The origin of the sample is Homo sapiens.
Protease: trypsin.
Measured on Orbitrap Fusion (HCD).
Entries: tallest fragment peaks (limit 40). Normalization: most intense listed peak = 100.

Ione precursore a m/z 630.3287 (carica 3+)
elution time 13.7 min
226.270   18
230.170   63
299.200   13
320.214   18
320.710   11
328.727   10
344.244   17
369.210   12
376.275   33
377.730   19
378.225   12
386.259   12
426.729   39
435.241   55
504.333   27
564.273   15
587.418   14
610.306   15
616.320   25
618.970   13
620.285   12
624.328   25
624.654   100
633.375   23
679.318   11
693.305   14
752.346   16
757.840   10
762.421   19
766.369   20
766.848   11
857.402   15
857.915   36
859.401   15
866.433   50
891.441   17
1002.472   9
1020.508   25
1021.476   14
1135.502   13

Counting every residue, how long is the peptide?
11 residues.

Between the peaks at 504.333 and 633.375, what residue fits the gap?
The match is glutamate (E): gap 129.042, residue mass 129.043.

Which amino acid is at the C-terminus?
Lysine (K)

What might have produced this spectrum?
(tmt)-RPRDDEEEEQK(tmt)
Reliability: 99%
Next best: n/a

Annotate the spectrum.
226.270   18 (unknown)
230.170   63 (cleaved tag)
299.200   13 (unknown)
320.214   18 (b3++)
320.710   11 (unknown)
328.727   10 (unknown)
344.244   17 (unknown)
369.210   12 (b4-NH3++)
376.275   33 (y1)
377.730   19 (b4++)
378.225   12 (unknown)
386.259   12 (unknown)
426.729   39 (b5-NH3++)
435.241   55 (b5++)
504.333   27 (y2)
564.273   15 (unknown)
587.418   14 (unknown)
610.306   15 (unknown)
616.320   25 (unknown)
618.970   13 (unknown)
620.285   12 (b8-NH3++)
624.328   25 (p-H2O+++)
624.654   100 (p-NH3+++)
633.375   23 (y3)
679.318   11 (unknown)
693.305   14 (unknown)
752.346   16 (y10++)
757.840   10 (unknown)
762.421   19 (y4)
766.369   20 (unknown)
766.848   11 (unknown)
857.402   15 (unknown)
857.915   36 (unknown)
859.401   15 (unknown)
866.433   50 (unknown)
891.441   17 (unknown)
1002.472   9 (unknown)
1020.508   25 (y6)
1021.476   14 (unknown)
1135.502   13 (unknown)

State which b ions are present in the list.
b3, b4 and b5.

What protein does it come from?
Beta-catenin-like protein 1 (CTNNBL1, Q8WYA6), residues 17 to 27.